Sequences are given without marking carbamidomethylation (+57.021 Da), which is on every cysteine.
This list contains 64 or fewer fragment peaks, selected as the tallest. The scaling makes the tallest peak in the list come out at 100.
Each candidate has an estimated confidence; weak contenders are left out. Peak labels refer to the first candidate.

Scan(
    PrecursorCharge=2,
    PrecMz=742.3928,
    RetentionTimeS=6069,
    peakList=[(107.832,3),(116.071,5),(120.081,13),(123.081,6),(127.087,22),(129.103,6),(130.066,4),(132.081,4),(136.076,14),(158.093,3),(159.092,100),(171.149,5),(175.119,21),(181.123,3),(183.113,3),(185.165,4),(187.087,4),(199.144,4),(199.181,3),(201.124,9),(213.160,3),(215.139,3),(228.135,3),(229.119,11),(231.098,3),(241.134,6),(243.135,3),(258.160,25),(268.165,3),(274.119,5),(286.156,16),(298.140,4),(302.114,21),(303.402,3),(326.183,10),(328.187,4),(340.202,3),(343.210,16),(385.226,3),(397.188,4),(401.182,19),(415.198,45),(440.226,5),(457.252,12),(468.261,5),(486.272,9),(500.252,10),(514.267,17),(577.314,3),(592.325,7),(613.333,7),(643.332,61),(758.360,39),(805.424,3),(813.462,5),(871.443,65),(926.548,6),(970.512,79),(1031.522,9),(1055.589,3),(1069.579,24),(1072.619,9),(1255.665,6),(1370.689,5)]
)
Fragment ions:
  175.119 y1 +R
  343.210 y3 +PA
  457.252 y4 +N
  643.332 y5 +W
  758.360 y6 +D
  871.443 y7 +L
  970.512 y8 +V
  1069.579 y9 +V
  1255.665 y10 +W
  1370.689 y11 +D
  229.119 b2 +ID
  415.198 b3 +W
  514.267 b4 +V
  613.333 b5 +V
  158.093 y1-NH3
  326.183 y3-NH3
  440.226 y4-NH3
  397.188 b3-H2O
  201.124 a2
  486.272 a4
  171.149 int(VV-CO)
  185.165 int(VL-CO)
  199.144 int(VV)
  213.160 int(VL)
  258.160 int(WV-CO)
  274.119 int(DW-CO)
  286.156 int(WV)
  302.114 int(DW)
  328.187 int(VLD)
  385.226 int(WVV)
  401.182 int(DWV)
  500.252 int(DWVV)
  159.092 imm. W
First choice: IDWVVLDWNPAR - 99%
Mods: none | Monoisotopic mass: 1482.7619 Da | Precursor error: +6.1 ppm | Intensity explained: 80% | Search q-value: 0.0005 | Precursor neutral mass: 1482.771 Da | Stretches of unproven order: P10-A11

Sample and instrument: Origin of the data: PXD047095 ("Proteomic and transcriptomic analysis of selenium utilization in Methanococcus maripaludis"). The origin of the sample is Methanococcus maripaludis. Experimental condition: strain: JJ (DSM 2067); genome: CP026606; material: cells; medium: McSe medium. Digestion: trypsin. Spectra were recorded on Q Exactive using HCD fragmentation.